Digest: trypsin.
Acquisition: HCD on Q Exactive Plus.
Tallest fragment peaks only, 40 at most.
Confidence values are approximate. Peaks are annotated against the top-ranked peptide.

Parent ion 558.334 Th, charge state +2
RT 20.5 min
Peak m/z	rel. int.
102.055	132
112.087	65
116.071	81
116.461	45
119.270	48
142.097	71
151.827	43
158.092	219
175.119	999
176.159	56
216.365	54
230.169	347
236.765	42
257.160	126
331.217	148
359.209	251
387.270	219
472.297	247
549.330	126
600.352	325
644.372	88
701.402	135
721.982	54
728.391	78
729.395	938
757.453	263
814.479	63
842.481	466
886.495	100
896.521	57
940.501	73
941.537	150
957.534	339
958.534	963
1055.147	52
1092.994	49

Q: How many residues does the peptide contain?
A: It has 7 residues.

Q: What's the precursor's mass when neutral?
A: Neutral mass = 2 × (m/z − 1.00728) = 1114.653 Da.

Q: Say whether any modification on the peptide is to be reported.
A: Yes, modified as follows: a TMT 6/10/11-plex tag on the N-terminus.

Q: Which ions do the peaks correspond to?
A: imm(E) = 102.055, imm(R-NH3) = 112.087, y1-NH3 = 158.092, y1 = 175.119, tag ion = 230.169, y2-NH3 = 257.160, a1 = 331.217, b1 = 359.209, y3 = 387.270, b2 = 472.297, p-H2O^2 = 549.330, b3 = 600.352, y5 = 644.372, a4 = 701.402, b4 = 729.395, y6 = 757.453, a5 = 814.479, b5 = 842.481, b6 = 941.537

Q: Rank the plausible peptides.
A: (+229.16)-ELQELVR
Estimated confidence: 98%
Competing matches: none close

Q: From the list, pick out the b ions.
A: b1, b2, b3, b4, b5 and b6.

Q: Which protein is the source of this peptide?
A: NAD-dependent protein deacetylase sirtuin-2 (SIRT2, A0A8V0Y0X1), residues 456 to 462 (not unique: other genes encoding it, 1).

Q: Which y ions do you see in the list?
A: y1, y3, y5 and y6.

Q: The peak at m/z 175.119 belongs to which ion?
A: The ion y1 gives the peak at m/z 175.119; it corresponds to the last residue (R), charge 1+.